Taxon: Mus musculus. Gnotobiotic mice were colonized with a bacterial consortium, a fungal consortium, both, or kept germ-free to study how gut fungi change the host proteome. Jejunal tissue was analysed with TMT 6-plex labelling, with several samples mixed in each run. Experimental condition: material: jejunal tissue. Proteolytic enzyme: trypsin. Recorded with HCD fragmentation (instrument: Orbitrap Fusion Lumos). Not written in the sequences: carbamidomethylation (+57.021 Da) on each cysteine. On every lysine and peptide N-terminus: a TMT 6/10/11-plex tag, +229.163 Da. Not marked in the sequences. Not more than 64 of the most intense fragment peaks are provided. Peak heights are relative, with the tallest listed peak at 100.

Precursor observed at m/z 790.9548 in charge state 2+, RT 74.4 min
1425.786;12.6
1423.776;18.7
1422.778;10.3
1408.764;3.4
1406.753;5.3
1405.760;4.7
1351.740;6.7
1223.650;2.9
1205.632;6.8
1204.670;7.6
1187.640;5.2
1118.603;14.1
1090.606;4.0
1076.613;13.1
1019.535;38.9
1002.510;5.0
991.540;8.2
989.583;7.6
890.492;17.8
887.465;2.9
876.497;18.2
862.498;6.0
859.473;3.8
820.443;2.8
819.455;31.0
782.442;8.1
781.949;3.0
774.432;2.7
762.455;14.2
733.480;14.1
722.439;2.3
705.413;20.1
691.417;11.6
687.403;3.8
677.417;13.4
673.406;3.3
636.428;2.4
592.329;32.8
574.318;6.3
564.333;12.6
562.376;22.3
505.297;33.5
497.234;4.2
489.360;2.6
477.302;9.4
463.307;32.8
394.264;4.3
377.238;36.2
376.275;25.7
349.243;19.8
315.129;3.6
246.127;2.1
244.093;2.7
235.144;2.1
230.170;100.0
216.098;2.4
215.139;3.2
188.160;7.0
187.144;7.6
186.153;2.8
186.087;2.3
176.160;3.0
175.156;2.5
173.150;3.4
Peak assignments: cleaved tag (230.170); b7 (1019.535); b1 (377.238); b2 (505.297); y2 (463.307); b3 (592.329); b5 (819.455); y1 (376.275); y3 (562.376); b4 (705.413); a1 (349.243); y6 (876.497); b6 (890.492); y5 (762.455); b8 (1118.603); a4 (677.417); y8 (1076.613); a3 (564.333); y4 (691.417); a2 (477.302); a7 (991.540); prec-NH3²⁺ (782.442); y9 (1204.670); y7 (989.583); b9 (1205.632); b3-H2O (574.318); a6 (862.498); b7-NH3 (1002.510); a8 (1090.606); b4-H2O (687.403); y6-NH3 (859.473); internal-NAE (315.129); y4-H2O (673.406); prec-H2O²⁺ (781.949); internal-QS (216.098); internal-NA (186.087)
Best candidate: FQSLNAEVSK
Posterior probability: 99%
Modified residues: only the fixed ones
Molecular formula: C65[13C]8H119N15[15N]2O21
Intensity explained: 81%
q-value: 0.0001
From protein: Leukocyte elastase inhibitor A (Serpinb1a, Q9D154)
Protein positions: 70-79